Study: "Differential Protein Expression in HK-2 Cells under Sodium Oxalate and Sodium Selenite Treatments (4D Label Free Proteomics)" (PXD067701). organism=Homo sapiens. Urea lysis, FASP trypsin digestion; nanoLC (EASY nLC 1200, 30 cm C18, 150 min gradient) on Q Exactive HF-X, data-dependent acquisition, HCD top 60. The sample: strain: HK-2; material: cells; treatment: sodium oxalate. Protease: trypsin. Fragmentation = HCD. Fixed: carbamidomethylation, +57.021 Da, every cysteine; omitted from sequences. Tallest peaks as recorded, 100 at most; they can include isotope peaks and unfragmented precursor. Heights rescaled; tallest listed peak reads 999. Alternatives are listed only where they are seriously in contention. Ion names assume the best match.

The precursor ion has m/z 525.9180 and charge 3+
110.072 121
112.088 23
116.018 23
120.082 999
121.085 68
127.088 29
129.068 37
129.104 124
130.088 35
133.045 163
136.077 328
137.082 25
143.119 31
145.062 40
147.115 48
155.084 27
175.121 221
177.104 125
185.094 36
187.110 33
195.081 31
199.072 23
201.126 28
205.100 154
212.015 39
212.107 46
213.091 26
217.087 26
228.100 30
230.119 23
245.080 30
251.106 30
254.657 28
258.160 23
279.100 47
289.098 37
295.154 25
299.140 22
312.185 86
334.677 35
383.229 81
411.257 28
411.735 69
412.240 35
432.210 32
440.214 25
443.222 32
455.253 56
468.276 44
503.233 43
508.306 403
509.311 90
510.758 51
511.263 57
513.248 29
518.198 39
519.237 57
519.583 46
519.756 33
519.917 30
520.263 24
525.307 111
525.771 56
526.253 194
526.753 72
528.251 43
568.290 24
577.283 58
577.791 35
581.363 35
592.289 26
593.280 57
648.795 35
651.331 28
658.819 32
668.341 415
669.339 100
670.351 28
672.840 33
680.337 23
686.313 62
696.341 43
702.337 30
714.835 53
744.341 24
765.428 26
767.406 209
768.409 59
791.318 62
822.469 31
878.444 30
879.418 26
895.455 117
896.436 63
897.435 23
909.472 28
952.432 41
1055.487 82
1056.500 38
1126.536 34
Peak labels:
ion	m/z
immonium H	110.07
immonium R-NH3	112.09
immonium F	120.08
immonium F isotope	121.09
immonium C(cam)	133.05
GS internal	145.06
y1	175.12
a2	177.10
b2	205.10
y4++	254.66
CQ internal	289.10
y2-NH3	295.15
y2	312.19
y5++	334.68
y3	411.26
b6-H2O	503.23
y4	508.31
y4 isotope	509.31
y8++	528.25
y5	668.34
y5 isotope	669.34
y12++	686.31
y13++	714.84
y6	767.41
y6 isotope	768.41
b8-H2O	791.32
y7-NH3	878.44
y7	895.46
y8	1055.49
y8 isotope	1056.50
y9	1126.54
Hits: {"FGSGTACQVCPVHR": 0.99}
Modifications: only the fixed ones | Theoretical neutral mass: 1574.7082 Da | Share of listed intensity explained: 56% | Backbone bonds with an ion: 11 of 13 | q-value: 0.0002 | Source protein: Branched-chain-amino-acid aminotransferase, mitochondrial (BCAT2, O15382) | Specificity: one end was not made by the enzyme | Stretches of unproven order: S3-T5